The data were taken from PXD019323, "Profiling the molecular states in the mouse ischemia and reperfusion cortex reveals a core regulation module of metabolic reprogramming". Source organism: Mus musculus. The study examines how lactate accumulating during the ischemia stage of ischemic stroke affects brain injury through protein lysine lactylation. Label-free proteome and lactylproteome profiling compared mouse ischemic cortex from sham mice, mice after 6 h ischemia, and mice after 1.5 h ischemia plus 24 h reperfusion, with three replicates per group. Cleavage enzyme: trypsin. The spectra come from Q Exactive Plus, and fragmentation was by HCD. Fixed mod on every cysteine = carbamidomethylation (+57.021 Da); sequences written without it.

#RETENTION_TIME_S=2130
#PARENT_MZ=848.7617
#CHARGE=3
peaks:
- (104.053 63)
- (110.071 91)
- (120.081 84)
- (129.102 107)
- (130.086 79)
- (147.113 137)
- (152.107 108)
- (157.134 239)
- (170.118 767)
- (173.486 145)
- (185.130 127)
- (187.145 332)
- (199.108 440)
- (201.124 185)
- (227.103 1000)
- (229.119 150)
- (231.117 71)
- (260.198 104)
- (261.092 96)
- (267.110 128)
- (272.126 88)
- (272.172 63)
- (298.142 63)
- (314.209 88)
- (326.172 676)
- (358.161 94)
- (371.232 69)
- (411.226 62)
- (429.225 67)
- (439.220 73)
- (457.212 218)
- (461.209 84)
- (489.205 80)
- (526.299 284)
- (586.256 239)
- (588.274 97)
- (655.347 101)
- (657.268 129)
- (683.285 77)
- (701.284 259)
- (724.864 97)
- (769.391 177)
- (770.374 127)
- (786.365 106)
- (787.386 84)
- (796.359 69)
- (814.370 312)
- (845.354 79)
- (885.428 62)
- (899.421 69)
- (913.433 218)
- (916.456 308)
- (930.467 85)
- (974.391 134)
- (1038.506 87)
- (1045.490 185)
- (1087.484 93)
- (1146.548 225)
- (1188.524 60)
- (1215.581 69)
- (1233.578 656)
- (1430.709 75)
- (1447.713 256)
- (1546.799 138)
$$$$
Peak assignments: [(147.113, "y1 +K"), (260.198, "y2 +L"), (526.299, "y4 +HE"), (655.347, "y5 +E"), (769.391, "y6 +N"), (916.456, "y7 +F"), (1045.490, "y8 +E"), (1146.548, "y9 +T"), (1233.578, "y10 +S"), (1447.713, "y11 +K[+86.0368]"), (1546.799, "y12 +V"), (787.386, "y19 3+"), (185.130, "b2 +LA"), (411.226, "b4 +PE"), (770.374, "b7 +VME"), (129.102, "y1-H2O"), (130.086, "y1-NH3"), (371.232, "y3-H2O"), (899.421, "y7-NH3"), (1215.581, "y10-H2O"), (157.134, "a2"), (298.142, "APE internal"), (326.172, "PEV internal"), (358.161, "EDL internal"), (457.212, "PEVM internal"), (489.205, "EVME internal"), (586.256, "PEVME internal"), (701.284, "PEVMED internal"), (104.053, "imm. M"), (110.071, "imm. H"), (120.081, "imm. F")]
Rank 1: LAPEVMEDLVK[+86.0368]STEFNEHELK
Estimated confidence: 0.90
Competing matches: nothing close
Molecular formula: C112H178N26O39S; Calculated mass: 2543.2465 Da; Precursor error: +6.6 ppm; Explained intensity: 49%; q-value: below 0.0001; Residues the ladder does not order: L1-A2, P3-E4, V5-E7, D8-L9, H18-E19